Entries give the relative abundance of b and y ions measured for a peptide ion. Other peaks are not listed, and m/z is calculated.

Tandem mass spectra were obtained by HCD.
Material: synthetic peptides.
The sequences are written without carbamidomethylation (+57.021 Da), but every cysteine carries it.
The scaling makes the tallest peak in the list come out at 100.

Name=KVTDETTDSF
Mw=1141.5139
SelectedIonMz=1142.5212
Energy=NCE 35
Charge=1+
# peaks
#1 228.171:23 "b(2)"
#2 253.118:21 "y(2)"
#3 329.218:55 "b(3)"
#4 444.245:100 "b(4)"
#5 573.288:52 "b(5)"
#6 674.336:50 "b(6)"
#7 775.383:48 "b(7)"
#8 890.410:91 "b(8)"
#9 977.442:37 "b(9)"

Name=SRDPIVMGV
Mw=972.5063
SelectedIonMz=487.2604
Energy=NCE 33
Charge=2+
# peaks
#1 118.086:20 "y(1)"
#2 175.108:53 "y(2)"
#3 228.614:1 "b(4)^2"
#4 244.140:4 "b(2)"
#5 285.156:1 "b(5)^2"
#6 306.148:17 "y(3)"
#7 334.690:2 "b(6)^2"
#8 359.167:21 "b(3)"
#9 400.210:1 "b(7)^2"
#10 405.217:1 "y(4)"
#11 428.721:1 "b(8)^2"
#12 456.220:6 "b(4)"
#13 569.304:55 "b(5)"
#14 668.373:100 "b(6)"
#15 799.413:38 "b(7)"
#16 856.435:21 "b(8)"

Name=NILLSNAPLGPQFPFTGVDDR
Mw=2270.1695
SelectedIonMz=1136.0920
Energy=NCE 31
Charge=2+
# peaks
#1 175.119:14 "y(1)"
#2 228.134:64 "b(2)"
#3 290.146:29 "y(2)"
#4 341.218:83 "b(3)"
#5 405.173:14 "y(3)"
#6 454.302:18 "b(4)"
#7 504.241:3 "y(4)"
#8 541.334:6 "b(5)"
#9 561.263:18 "y(5)"
#10 639.809:4 "y(11)^2"
#11 655.377:4 "b(6)"
#12 662.310:14 "y(6)"
#13 668.320:3 "y(12)^2"
#14 726.414:49 "b(7)"
#15 773.388:21 "y(14)^2"
#16 808.907:7 "y(15)^2"
#17 823.467:1 "b(8)"
#18 906.432:69 "y(8)"
#19 936.551:2 "b(9)"
#20 993.573:2 "b(10)"
#21 1053.500:16 "y(9)"
#22 1181.559:2 "y(10)"
#23 1278.611:35 "y(11)"
#24 1335.633:35 "y(12)"
#25 1365.753:2 "b(13)"
#26 1448.717:7 "y(13)"
#27 1545.770:100 "y(14)"
#28 1616.807:12 "y(15)"
#29 1730.850:7 "y(16)"
#30 1817.882:13 "y(17)"
#31 1930.966:3 "y(18)"

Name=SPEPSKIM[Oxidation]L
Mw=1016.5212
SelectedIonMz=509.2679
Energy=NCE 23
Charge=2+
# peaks
#1 132.102:4 "y(1)"
#2 185.092:28 "b(2)"
#3 279.137:7 "y(2)"
#4 314.135:50 "b(3)"
#5 352.704:4 "y(6)^2"
#6 370.203:1 "b(7)^2"
#7 392.221:5 "y(3)"
#8 411.187:1 "b(4)"
#9 417.225:3 "y(7)^2"
#10 443.721:16 "b(8)^2"
#11 465.752:35 "y(8)^2"
#12 498.219:1 "b(5)"
#13 520.316:2 "y(4)"
#14 607.348:5 "y(5)"
#15 626.314:2 "b(6)"
#16 704.401:100 "y(6)"
#17 739.398:5 "b(7)"
#18 833.444:18 "y(7)"
#19 886.434:2 "b(8)"
#20 930.496:1 "y(8)"

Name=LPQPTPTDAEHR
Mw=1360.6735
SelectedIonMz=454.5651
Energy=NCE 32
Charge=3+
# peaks
#1 156.593:8 "y(2)^2"
#2 175.119:21 "y(1)"
#3 211.144:12 "b(2)"
#4 256.632:14 "y(4)^2"
#5 312.178:48 "y(2)"
#6 339.203:9 "b(3)"
#7 364.670:3 "y(6)^2"
#8 413.196:100 "y(7)^2"
#9 436.255:2 "b(4)"
#10 441.220:24 "y(3)"
#11 463.720:14 "y(8)^2"
#12 512.246:68 "y(9)^2"
#13 512.258:68 "y(4)"
#14 537.303:27 "b(5)"
#15 627.284:62 "y(5)"
#16 728.332:33 "y(6)"
#17 825.385:86 "y(7)"
#18 850.430:6 "b(8)"
#19 926.433:9 "y(8)"
#20 1023.485:21 "y(9)"

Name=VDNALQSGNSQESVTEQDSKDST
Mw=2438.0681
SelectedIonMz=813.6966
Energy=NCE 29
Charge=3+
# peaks
#1 120.066:42 "y(1)"
#2 207.098:25 "y(2)"
#3 215.103:18 "b(2)"
#4 329.146:56 "b(3)"
#5 400.183:100 "b(4)"
#6 450.219:29 "y(4)"
#7 513.267:56 "b(5)"
#8 537.251:47 "y(5)"
#9 641.325:37 "b(6)"
#10 652.278:44 "y(6)"
#11 899.422:19 "b(9)"
#12 909.380:30 "y(8)"
#13 1010.427:67 "y(9)"

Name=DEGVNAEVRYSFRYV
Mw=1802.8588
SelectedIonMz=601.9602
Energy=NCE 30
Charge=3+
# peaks
#1 118.086:19 "y(1)"
#2 245.077:21 "b(2)"
#3 281.150:2 "y(2)"
#4 302.098:20 "b(3)"
#5 401.167:2 "b(4)"
#6 495.761:3 "y(7)^2"
#7 545.296:12 "y(8)^2"
#8 584.319:6 "y(4)"
#9 609.817:8 "y(9)^2"
#10 645.336:14 "y(10)^2"
#11 702.357:72 "y(11)^2"
#12 751.891:14 "y(12)^2"
#13 780.402:100 "y(13)^2"
#14 834.414:5 "y(6)"

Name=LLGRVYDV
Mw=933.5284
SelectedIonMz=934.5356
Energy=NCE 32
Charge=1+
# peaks
#1 227.175:6 "b(2)"
#2 396.177:3 "y(3)"
#3 440.298:24 "b(4)"
#4 539.366:4 "b(5)"
#5 702.430:7 "b(6)"
#6 708.367:4 "y(6)"
#7 817.457:100 "b(7)"

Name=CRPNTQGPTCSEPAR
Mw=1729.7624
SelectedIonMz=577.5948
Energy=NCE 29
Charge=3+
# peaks
#1 175.119:16 "y(1)"
#2 315.145:29 "b(5)^2"
#3 317.139:25 "b(2)"
#4 343.209:64 "y(3)"
#5 379.174:15 "b(6)^2"
#6 407.685:28 "b(7)^2"
#7 459.211:83 "y(8)^2"
#8 472.251:23 "y(4)"
#9 487.722:40 "y(9)^2"
#10 506.735:7 "b(9)^2"
#11 528.235:30 "b(4)"
#12 559.283:79 "y(5)"
#13 629.282:38 "b(5)"
#14 719.314:76 "y(6)"
#15 757.341:93 "b(6)"
#16 814.362:100 "b(7)"
#17 820.362:50 "y(7)"
#18 917.415:63 "y(8)"
#19 974.436:98 "y(9)"
#20 1012.463:7 "b(9)"

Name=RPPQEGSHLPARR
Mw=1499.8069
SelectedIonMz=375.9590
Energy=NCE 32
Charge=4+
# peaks
#1 167.108:5 "y(4)^3"
#2 175.119:51 "y(1)"
#3 240.140:11 "b(4)^2"
#4 250.159:35 "y(4)^2"
#5 250.489:26 "y(6)^3"
#6 254.161:100 "b(2)"
#7 298.507:14 "y(8)^3"
#8 306.701:27 "y(5)^2"
#9 375.230:24 "y(6)^2"
#10 418.746:25 "y(7)^2"
#11 447.257:92 "y(8)^2"
#12 448.909:6 "y(12)^3"
#13 479.272:23 "b(4)"
#14 499.310:45 "y(4)"
#15 511.778:66 "y(9)^2"
#16 575.807:19 "y(10)^2"
#17 612.394:7 "y(5)"
#18 624.334:7 "y(11)^2"

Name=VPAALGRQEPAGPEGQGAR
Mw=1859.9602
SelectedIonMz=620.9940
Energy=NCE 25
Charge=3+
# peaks
#1 175.119:1 "y(1)"
#2 197.128:18 "b(2)"
#3 268.166:8 "b(3)"
#4 303.178:2 "y(3)"
#5 333.208:1 "b(7)^2"
#6 339.203:9 "b(4)"
#7 357.680:19 "y(7)^2"
#8 386.191:13 "y(8)^2"
#9 397.238:1 "b(8)^2"
#10 431.236:1 "y(4)"
#11 452.287:7 "b(5)"
#12 461.759:18 "b(9)^2"
#13 470.236:25 "y(10)^2"
#14 488.258:7 "y(5)"
#15 509.308:1 "b(6)"
#16 510.285:5 "b(10)^2"
#17 534.757:1 "y(11)^2"
#18 545.804:13 "b(11)^2"
#19 574.315:12 "b(12)^2"
#20 617.300:3 "y(6)"
#21 622.841:1 "b(13)^2"
#22 665.409:1 "b(7)"
#23 676.837:3 "y(13)^2"
#24 687.362:2 "b(14)^2"
#25 705.348:51 "y(14)^2"
#26 714.353:15 "y(7)"
#27 715.873:1 "b(15)^2"
#28 761.890:40 "y(15)^2"
#29 771.374:18 "y(8)"
#30 779.902:1 "b(16)^2"
#31 793.468:1 "b(8)"
#32 797.408:52 "y(16)^2"
#33 832.927:100 "y(17)^2"
#34 842.411:7 "y(9)"
#35 881.453:39 "y(18)^2"
#36 922.510:12 "b(9)"
#37 939.464:14 "y(10)"
#38 1068.507:1 "y(11)"
#39 1090.600:5 "b(11)"
#40 1147.622:4 "b(12)"
#41 1196.565:1 "y(12)"

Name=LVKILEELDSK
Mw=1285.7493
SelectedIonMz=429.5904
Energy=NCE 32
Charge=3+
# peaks
#1 147.113:57 "y(1)"
#2 213.160:14 "b(2)"
#3 231.632:8 "y(4)^2"
#4 234.145:100 "y(2)"
#5 341.255:25 "b(3)"
#6 349.172:41 "y(3)"
#7 454.339:27 "b(4)"
#8 462.256:40 "y(4)"
#9 537.806:26 "y(9)^2"
#10 591.298:35 "y(5)"
#11 720.341:25 "y(6)"
#12 833.425:48 "y(7)"
#13 946.509:56 "y(8)"

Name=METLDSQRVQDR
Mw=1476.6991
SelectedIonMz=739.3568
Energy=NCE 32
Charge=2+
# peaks
#1 175.119:57 "y(1)"
#2 261.090:20 "b(2)"
#3 290.146:3 "y(2)"
#4 362.138:15 "b(3)"
#5 401.220:2 "y(6)^2"
#6 418.204:6 "y(3)"
#7 444.736:100 "y(7)^2"
#8 502.249:7 "y(8)^2"
#9 517.273:7 "y(4)"
#10 558.791:3 "y(9)^2"
#11 590.249:4 "b(5)"
#12 609.315:37 "y(10)^2"
#13 673.837:3 "y(11)^2"
#14 888.465:2 "y(7)"
#15 961.441:6 "b(8)"
#16 1060.509:2 "b(9)"
#17 1188.568:3 "b(10)"
#18 1303.595:39 "b(11)"

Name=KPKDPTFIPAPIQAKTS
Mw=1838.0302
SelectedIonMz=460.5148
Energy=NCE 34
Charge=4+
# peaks
#1 106.050:10 "y(1)"
#2 207.098:9 "y(2)"
#3 226.155:10 "b(2)"
#4 267.648:2 "y(5)^2"
#5 334.192:2 "b(6)^2"
#6 335.193:31 "y(3)"
#7 354.250:1 "b(3)"
#8 372.716:29 "y(7)^2"
#9 406.230:35 "y(4)"
#10 407.727:24 "b(7)^2"
#11 408.235:13 "y(8)^2"
#12 456.761:16 "y(9)^2"
#13 464.269:75 "b(8)^2"
#14 469.277:7 "b(4)"
#15 512.795:45 "b(9)^2"
#16 513.303:29 "y(10)^2"
#17 534.288:64 "y(5)"
#18 548.313:100 "b(10)^2"
#19 566.330:3 "b(5)"
#20 596.840:3 "b(11)^2"
#21 637.361:5 "y(12)^2"
#22 647.372:16 "y(6)"
#23 667.377:4 "b(6)"
#24 717.411:1 "b(13)^2"
#25 744.425:9 "y(7)"
#26 814.446:32 "b(7)"
#27 815.462:14 "y(8)"
#28 912.515:6 "y(9)"
#29 927.530:37 "b(8)"
#30 1024.583:2 "b(9)"
#31 1095.620:4 "b(10)"